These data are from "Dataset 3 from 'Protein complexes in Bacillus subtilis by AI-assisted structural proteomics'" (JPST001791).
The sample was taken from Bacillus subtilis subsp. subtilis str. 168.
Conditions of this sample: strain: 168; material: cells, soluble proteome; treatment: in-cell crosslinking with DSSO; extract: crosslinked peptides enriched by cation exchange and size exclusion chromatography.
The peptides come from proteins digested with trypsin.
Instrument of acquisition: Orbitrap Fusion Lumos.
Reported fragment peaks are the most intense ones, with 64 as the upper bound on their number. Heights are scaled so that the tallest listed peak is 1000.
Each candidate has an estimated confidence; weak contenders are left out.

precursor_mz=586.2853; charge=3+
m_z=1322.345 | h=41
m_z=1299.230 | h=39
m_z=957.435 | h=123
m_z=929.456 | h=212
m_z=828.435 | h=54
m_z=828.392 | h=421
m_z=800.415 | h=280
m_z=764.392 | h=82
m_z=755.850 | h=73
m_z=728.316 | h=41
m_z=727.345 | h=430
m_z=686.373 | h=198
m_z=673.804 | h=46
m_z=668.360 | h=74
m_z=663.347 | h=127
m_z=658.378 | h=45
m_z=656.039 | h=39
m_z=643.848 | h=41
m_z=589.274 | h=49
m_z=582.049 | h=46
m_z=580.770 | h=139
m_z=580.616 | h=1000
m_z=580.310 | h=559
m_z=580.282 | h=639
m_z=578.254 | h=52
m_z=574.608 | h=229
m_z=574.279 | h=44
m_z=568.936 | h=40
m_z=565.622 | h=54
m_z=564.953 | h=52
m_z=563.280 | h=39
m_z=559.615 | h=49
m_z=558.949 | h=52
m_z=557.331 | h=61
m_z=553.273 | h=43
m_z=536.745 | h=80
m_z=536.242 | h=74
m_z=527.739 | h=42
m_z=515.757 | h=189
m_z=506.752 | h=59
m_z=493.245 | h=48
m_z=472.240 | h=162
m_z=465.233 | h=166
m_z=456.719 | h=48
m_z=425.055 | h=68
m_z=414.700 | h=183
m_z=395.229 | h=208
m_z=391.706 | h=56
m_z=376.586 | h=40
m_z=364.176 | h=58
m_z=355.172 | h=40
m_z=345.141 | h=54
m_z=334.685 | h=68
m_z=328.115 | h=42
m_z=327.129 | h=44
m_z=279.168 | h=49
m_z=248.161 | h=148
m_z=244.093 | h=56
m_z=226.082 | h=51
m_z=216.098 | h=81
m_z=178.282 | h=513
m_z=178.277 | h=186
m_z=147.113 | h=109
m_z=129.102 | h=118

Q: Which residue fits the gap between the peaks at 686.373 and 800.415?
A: The two peaks differ by 114.042; this matches asparagine (N), residue mass 114.043.

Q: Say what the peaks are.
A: 129.102 is y1-H2O+, 147.113 is y1+, 216.098 is internal TN, 226.082 is internal NE-H2O, 244.093 is internal NE, 248.161 is y2+, 327.129 is internal TNE-H2O, 334.685 is b6-H2O++, 345.141 is internal TNE, 355.172 is y6-H2O++, 364.176 is y6++, 391.706 is b7-H2O++, 395.229 is y3+, 414.700 is y7++, 456.719 is b8-NH3++, 465.233 is b8++, 472.240 is b4+, 506.752 is b9-H2O++, 515.757 is b9++, 536.242 is y9++, 536.745 is y9++ isotope, 563.280 is y5-NH3+, 564.953 is p-CH4SO+++, 578.254 is y10-NH3++, 580.282 is p-H2O+++, 580.310 is y5+, 580.616 is p-NH3+++, 589.274 is b10++, 658.378 is a6+, 663.347 is y6-CH4SO+, 668.360 is b6-H2O+, 686.373 is b6+, 727.345 is y6+, 764.392 is y7-CH4SO+, 800.415 is b7+, 828.392 is y7+, 929.456 is b8+, 957.435 is y8+

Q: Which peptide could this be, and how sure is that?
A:
1. KVDEITNETM[+15.9949]GQFTK (near certain)

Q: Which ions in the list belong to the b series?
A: b4, b6, b7, b8, b9 and b10.